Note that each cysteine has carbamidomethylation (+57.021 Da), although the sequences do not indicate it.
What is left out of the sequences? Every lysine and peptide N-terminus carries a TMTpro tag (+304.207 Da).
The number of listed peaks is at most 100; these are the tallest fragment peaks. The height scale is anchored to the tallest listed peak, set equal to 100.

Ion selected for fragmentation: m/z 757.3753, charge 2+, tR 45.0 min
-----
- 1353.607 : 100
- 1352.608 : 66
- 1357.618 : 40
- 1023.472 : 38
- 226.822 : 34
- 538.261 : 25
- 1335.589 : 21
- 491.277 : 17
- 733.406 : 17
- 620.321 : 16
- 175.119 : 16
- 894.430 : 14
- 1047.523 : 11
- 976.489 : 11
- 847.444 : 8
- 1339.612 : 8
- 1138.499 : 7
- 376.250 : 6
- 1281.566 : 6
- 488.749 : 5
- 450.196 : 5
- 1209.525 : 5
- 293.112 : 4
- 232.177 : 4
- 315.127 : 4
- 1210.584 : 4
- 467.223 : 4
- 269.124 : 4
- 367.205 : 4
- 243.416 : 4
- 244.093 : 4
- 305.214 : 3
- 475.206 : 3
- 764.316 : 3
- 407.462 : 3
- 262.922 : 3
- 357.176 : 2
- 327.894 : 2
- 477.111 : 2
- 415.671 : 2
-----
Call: ADQ(deam)INEAYER
Confidence: confident, 99%
Calculated mass: 1512.7381 Da | Precursor error: -1.3 ppm | Explained intensity: 40% | Bond coverage: 9 of 9 | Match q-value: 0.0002 | Precursor neutral mass: 1512.736 Da | Stretches of unproven order: none
Peak identities:
ion	m/z
y1	175.119
whole tag	305.214
internal NEA	315.127
internal Q(deam)IN	357.176
b1	376.250
y3-NH3	450.196
y3	467.223
b2	491.277
y4	538.261
b3	620.321
b4	733.406
y6-NH3	764.316
b5	847.444
y7	894.430
b6	976.489
y8	1023.472
b7	1047.523
y9	1138.499
b8	1210.584

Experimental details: Enzyme used for proteolysis: trypsin. Recorded on Orbitrap Fusion Lumos.